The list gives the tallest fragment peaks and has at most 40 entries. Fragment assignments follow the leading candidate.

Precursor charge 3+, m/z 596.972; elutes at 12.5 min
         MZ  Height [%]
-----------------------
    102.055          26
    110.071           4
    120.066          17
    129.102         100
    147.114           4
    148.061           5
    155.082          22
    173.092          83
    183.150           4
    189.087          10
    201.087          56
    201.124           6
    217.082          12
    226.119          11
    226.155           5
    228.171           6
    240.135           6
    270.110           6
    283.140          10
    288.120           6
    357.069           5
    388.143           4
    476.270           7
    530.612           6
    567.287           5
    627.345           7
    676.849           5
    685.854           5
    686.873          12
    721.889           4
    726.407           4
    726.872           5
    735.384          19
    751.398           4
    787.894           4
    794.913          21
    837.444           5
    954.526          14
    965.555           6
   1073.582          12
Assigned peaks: 120.066: y1 +T, 476.270: y4 +KEV, 1073.582: y10, 686.873: y13++ +GNK, 751.398: y14++ +E, 794.913: y15++ +S, 201.087: b2 +AE, 288.120: b3 +S, 102.055: y1-H2O, 201.124: y2-H2O, 270.110: b3-H2O, 173.092: a2, 189.087: int(ES-CO), 217.082: int(ES), 226.155: int(KP), 228.171: int(KV), 388.143: int(SEGN)
Proposed peptides:
#1 AESEGNKPSADKVKEVT (fairly high, 90%)
Modified residues: none
Chemical formula: C74H125N21O30
Theoretical neutral mass: 1787.8901 Da
Bond coverage: 6 of 16
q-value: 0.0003
Protein match: [histone H3]-lysine(4) N-trimethyltransferase (W0M2F7)
Residues: 292-308
Precursor neutral mass: 1787.894 Da
Residues whose order the peaks leave open: A1-E2, G5-K7, P8-V13, K14-V16

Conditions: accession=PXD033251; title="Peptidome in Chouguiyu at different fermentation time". The sample was prepared from Siniperca chuatsi. Sample details: material: fermented fish (Chouguiyu); treatment: spontaneous fermentation; time: 8 days fermentation; extract: peptide extract (0.01 M HCl, ethanol deproteinised). Digestion protocol: none (no protease). Acquired on Q Exactive HF with HCD.